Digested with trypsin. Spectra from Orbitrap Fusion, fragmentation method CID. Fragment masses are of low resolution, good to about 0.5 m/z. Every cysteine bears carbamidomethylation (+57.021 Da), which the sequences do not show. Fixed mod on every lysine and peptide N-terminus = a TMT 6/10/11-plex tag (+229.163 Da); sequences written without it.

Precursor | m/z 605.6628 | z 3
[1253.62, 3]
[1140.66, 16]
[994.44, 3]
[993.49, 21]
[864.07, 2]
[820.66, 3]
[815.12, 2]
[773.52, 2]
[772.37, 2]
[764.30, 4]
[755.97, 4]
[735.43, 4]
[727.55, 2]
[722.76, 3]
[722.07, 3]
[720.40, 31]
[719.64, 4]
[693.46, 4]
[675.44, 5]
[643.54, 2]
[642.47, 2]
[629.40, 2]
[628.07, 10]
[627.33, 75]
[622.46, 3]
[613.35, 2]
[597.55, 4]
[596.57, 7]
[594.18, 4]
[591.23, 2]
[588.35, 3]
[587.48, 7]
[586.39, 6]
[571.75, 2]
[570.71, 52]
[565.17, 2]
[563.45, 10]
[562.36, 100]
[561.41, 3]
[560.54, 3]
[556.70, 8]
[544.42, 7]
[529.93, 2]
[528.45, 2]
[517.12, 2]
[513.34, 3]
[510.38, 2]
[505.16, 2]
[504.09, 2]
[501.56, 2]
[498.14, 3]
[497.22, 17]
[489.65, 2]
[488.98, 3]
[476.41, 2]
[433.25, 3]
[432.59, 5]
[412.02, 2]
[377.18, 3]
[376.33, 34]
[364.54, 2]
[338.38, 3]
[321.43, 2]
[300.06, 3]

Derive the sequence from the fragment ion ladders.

The precursor, m/z 605.6628 with charge state 3+, has neutral mass 1813.967 Da.

y ions read from the C-terminal end; the starting point is water plus a proton (19.018):
y1 376.33: +357.31 = K(+229.16)
y2 562.36: +186.03 = W
y3 675.44: +113.08 = L/I
Whole peptide (MH+) minus the last y ion: 1139.53 = an unassigned stretch

The b series goes from the N-terminus, and its starting value is a proton (1.007):
b 622.46: +621.45 = an unassigned stretch
b 735.43: +112.97 = L/I
b 993.49: +258.06 = possibly E + E
b 1140.66: +147.17 = F
b 1253.62: +112.96 = L/I
Difference between MH+ less water and the last b ion: 543.34 = a gap that could be K(+229.16) + W

That gives [621.45]L[258.06]FLWK; these steps do not settle the rest. L = Leu or Ile.

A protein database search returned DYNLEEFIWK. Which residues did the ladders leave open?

621.45 Da is [TMT6plex]-DYN, whose residues add up to 621.296.
258.06 Da is EE, whose residues add up to 258.085.
Peptide mass: 1813.966 Da (calculated).

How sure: firm
Assignments: y1 = 376.33, y1 iso1 = 377.18, y5²⁺ = 476.41, b6²⁺ = 497.22, y2-H2O = 544.42, y2 = 562.36, y2 iso1 = 563.45, b7²⁺ = 570.71, b3 = 622.46, b8²⁺ = 627.33, y3 = 675.44, b9²⁺ = 720.40, b4 = 735.43, b6 = 993.49, b6 iso1 = 994.44, b7 = 1140.66, b8 = 1253.62